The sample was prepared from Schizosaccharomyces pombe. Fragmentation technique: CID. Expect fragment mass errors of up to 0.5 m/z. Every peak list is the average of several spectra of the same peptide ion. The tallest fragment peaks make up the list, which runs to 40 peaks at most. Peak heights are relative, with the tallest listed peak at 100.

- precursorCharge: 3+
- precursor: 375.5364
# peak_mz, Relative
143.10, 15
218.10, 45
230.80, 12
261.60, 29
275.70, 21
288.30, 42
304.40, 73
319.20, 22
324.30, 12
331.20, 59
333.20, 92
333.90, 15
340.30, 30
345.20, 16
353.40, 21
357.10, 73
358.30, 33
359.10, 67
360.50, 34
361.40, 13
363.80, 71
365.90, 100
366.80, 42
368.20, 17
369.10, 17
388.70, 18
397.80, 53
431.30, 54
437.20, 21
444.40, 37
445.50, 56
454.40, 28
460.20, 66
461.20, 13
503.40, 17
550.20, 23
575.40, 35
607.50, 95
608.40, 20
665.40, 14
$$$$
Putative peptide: VHAELDEIAK
How sure: 0.99
Molecular formula: C49H81N13O17
Calculated mass: 1123.5873 Da
Bond coverage: 5 of 9
Protein: Uncharacterized methyltransferase-like C25B8.10 (SPAC25B8.10, Q9UTA8)
Location: 219-228
Protein's organism: Schizosaccharomyces pombe
Peak assignments: 218.10 = y2+; 331.20 = y3+; 460.20 = y4+; 230.80 = y4++; 575.40 = y5+; 288.30 = y5++; 437.20 = b4+; 550.20 = b5+; 275.70 = b5++; 665.40 = b6+; 333.20 = b6++; 397.80 = b7++; 454.40 = b8++; 324.30 = b6-H2O++; 388.70 = b7-H2O++; 461.20 = y4+ M+1